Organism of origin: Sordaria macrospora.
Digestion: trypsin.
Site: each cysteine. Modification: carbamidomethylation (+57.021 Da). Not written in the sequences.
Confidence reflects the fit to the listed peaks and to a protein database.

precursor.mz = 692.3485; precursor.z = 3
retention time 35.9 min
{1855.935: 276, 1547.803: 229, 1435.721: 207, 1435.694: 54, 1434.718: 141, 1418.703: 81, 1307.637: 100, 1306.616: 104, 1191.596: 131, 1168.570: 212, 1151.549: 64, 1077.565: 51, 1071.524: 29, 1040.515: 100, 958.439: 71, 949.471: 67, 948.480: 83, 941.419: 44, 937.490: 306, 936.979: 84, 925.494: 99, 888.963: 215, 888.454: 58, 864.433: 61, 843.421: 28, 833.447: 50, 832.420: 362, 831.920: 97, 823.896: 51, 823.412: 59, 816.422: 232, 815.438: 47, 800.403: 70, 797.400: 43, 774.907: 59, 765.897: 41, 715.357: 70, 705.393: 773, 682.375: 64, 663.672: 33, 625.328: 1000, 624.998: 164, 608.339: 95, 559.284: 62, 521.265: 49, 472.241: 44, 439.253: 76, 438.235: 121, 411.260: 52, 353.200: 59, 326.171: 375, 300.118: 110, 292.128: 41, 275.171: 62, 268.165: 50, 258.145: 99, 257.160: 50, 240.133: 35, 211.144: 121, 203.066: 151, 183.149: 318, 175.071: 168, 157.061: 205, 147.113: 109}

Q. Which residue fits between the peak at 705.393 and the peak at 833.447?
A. The spacing comes out at 128.054. That corresponds to glutamine (Q), residue mass 128.059.

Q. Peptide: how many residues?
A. It has 18 residues.

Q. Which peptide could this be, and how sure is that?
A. SDPLDLKDDKDQPGLYQK
Match probability: 99%
Also possible: none

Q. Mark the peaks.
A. 147.113 y1, 175.071 a2, 203.066 b2, 257.160 y2-18, 258.145 y2-17, 268.165 internal PGL, 275.171 y2, 300.118 b3, 326.171 internal DPL, 353.200 y6^2, 438.235 y3, 439.253 internal PLDL, 472.241 internal DLKD, 559.284 internal PGLYQ, 608.339 y5, 624.998 y16^3, 682.375 internal PLDLKD, 705.393 y6, 765.897 y13-17^2, 816.422 y7-17, 823.412 y14-17^2, 831.920 y14^2, 833.447 y7, 888.454 y15^2, 936.979 y16^2, 948.480 y8, 1191.596 y10, 1306.616 y11, 1434.718 y12, 1435.721 y12 iso1, 1547.803 y13, 1855.935 y16-17